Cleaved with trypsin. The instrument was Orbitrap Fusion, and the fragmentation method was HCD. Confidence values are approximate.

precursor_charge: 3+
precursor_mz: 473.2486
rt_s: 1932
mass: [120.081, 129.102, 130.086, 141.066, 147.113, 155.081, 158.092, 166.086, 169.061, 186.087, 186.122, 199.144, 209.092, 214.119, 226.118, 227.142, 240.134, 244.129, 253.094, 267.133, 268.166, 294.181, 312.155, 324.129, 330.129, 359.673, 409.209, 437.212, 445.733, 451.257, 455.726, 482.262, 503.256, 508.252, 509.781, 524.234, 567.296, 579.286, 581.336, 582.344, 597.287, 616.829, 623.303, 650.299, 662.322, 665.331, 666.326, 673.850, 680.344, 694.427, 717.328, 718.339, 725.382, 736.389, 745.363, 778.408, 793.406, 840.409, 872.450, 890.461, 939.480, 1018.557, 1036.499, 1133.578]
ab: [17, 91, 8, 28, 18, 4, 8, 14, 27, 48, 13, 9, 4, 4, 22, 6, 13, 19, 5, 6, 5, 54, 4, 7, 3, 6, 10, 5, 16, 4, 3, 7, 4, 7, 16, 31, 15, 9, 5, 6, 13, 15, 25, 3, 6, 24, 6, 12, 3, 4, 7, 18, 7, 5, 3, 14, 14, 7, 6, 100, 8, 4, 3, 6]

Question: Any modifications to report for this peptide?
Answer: No modifications to list.

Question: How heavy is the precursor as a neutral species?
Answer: That works out to 1416.724 Da: (m/z − 1.00728) × 3.

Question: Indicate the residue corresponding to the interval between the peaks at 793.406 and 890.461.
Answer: That is a gap of 97.055, so it matches proline (P) (residue mass 97.053).

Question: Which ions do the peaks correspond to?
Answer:
- y(1) +K, 147.113
- y(2) +F, 294.181
- y(3) +D, 409.209
- y(4) +D, 524.234
- y(5) +V, 623.303
- y(5)^2, 312.155
- y(6) +L, 736.389
- y(7) +G, 793.406
- y(8) +P, 890.461
- y(8)^2, 445.733
- y(9) +K, 1018.557
- y(9)^2, 509.781
- y(10) +D, 1133.578
- y(10)^2, 567.296
- y(11)^2 +V, 616.829
- y(12)^2 +N, 673.850
- b(2) +AN, 186.087
- y(1)-H2O, 129.102
- y(1)-NH3, 130.086
- y(8)-H2O, 872.450
- b(2)-NH3, 169.061
- b(7)-NH3, 665.331
- b(8)-NH3, 778.408
- a(2), 158.092
- internal-PG, 155.081
- internal-NV-CO, 186.122
- internal-NV, 214.119
- internal-DK, 244.129
- internal-PGL, 268.166
- internal-VDD, 330.129
- internal-PGLVD, 482.262
- internal-PGLVDD, 597.287
- imm. F, 120.081

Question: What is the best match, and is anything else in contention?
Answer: ANVDKPGLVDDFK (99%)

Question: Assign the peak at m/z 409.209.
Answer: The peak at m/z 409.209 is the ion y(3), which here means the last 3 residues (DFK), charge 1+.